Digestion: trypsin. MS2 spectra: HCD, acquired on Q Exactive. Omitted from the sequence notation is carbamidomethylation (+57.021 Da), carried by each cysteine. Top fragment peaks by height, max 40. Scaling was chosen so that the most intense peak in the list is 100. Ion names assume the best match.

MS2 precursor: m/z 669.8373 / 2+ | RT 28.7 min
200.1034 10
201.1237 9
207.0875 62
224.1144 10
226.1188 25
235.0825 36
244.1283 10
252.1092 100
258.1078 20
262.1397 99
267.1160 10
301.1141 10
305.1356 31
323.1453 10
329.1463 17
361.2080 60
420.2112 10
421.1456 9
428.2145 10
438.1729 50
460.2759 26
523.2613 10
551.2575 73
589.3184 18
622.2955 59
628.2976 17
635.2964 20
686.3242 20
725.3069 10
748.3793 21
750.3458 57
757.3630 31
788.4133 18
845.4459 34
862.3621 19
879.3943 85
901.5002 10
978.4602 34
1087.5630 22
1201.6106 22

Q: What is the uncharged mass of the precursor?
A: Subtract 1.00728 from the m/z and multiply the result by 2: 1337.660 Da.

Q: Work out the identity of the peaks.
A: {"200.1034": "internal AQ", "224.1144": "a2", "235.0825": "b2-NH3", "244.1283": "y2-H2O", "252.1092": "b2", "258.1078": "internal QE", "262.1397": "y2", "301.1141": "internal NAD", "305.1356": "b3-H2O", "323.1453": "b3", "329.1463": "internal AQE", "361.2080": "y3", "421.1456": "b4-NH3", "428.2145": "internal DLAQ", "438.1729": "b4", "460.2759": "y4", "523.2613": "a5", "551.2575": "b5", "589.3184": "y5", "622.2955": "b6", "750.3458": "b7", "788.4133": "y7", "862.3621": "b8-NH3", "879.3943": "b8", "901.5002": "y8", "978.4602": "b9", "1087.5630": "y10", "1201.6106": "y11"}

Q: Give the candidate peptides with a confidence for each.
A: HNADLAQEVVDK [0.99]

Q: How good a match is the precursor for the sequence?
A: Expected m/z 669.8360; deviation +1.9 ppm.

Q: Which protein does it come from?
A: Sperm-associated antigen 6 (LMXM_20_1400, E9AUS9), residues 155 to 166.

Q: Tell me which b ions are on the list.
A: b2, b3, b4, b5, b6, b7, b8 and b9.